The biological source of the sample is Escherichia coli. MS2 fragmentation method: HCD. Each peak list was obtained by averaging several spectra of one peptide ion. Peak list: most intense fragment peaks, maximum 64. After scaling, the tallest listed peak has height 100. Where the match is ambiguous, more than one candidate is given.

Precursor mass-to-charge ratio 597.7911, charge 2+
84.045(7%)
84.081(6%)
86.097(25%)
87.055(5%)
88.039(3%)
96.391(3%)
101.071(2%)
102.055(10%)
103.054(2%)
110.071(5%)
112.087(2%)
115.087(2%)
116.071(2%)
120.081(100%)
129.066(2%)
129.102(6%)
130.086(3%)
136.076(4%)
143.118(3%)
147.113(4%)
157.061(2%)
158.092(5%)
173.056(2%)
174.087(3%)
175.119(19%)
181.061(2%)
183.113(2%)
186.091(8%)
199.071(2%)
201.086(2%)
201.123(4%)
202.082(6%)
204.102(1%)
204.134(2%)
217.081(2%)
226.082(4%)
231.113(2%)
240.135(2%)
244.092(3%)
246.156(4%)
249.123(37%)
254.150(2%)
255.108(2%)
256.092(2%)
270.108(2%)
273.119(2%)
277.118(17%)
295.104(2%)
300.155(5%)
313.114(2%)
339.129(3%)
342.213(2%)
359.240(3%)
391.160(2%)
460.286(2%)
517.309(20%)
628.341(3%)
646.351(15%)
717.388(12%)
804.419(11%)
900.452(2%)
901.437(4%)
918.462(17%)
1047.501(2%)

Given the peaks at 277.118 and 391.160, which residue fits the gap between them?
Observed difference: 114.042. Matching residue: asparagine (N). Residue mass: 114.043.

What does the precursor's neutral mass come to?
Computed: 1193.568 Da. Method: (m/z − 1.00728) × 2.

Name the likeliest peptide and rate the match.
FENSAEGTLAR
Confidence in the match: 99%
Next best: none found

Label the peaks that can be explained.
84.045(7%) imm E-H2O
84.081(6%) n/a
86.097(25%) imm L/I
87.055(5%) imm N
88.039(3%) n/a
96.391(3%) n/a
101.071(2%) n/a
102.055(10%) imm E
103.054(2%) n/a
110.071(5%) n/a
112.087(2%) imm R-NH3
115.087(2%) n/a
116.071(2%) n/a
120.081(100%) imm F
129.066(2%) n/a
129.102(6%) n/a
130.086(3%) n/a
136.076(4%) n/a
143.118(3%) n/a
147.113(4%) n/a
157.061(2%) n/a
158.092(5%) y1-NH3
173.056(2%) n/a
174.087(3%) internal NS-CO
175.119(19%) y1
181.061(2%) n/a
183.113(2%) n/a
186.091(8%) n/a
199.071(2%) n/a
201.086(2%) internal AE
201.123(4%) n/a
202.082(6%) internal NS
204.102(1%) n/a
204.134(2%) n/a
217.081(2%) n/a
226.082(4%) internal EN-H2O
231.113(2%) n/a
240.135(2%) n/a
244.092(3%) internal EN
246.156(4%) y2
249.123(37%) a2
254.150(2%) n/a
255.108(2%) internal NSA-H2O
256.092(2%) n/a
270.108(2%) n/a
273.119(2%) internal NSA
277.118(17%) b2
295.104(2%) n/a
300.155(5%) n/a
313.114(2%) n/a
339.129(3%) n/a
342.213(2%) y3-NH3
359.240(3%) y3
391.160(2%) b3
460.286(2%) y4
517.309(20%) y5
628.341(3%) y6-H2O
646.351(15%) y6
717.388(12%) y7
804.419(11%) y8
900.452(2%) y9-H2O
901.437(4%) y9-NH3
918.462(17%) y9
1047.501(2%) y10

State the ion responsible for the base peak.
Peak m/z 120.081 -> imm F: the immonium ion of phenylalanine.

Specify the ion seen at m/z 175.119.
At m/z 175.119: y1, corresponding to the last residue (R), charge 1+.

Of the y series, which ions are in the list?
y1, y2, y3, y4, y5, y6, y7, y8, y9 and y10.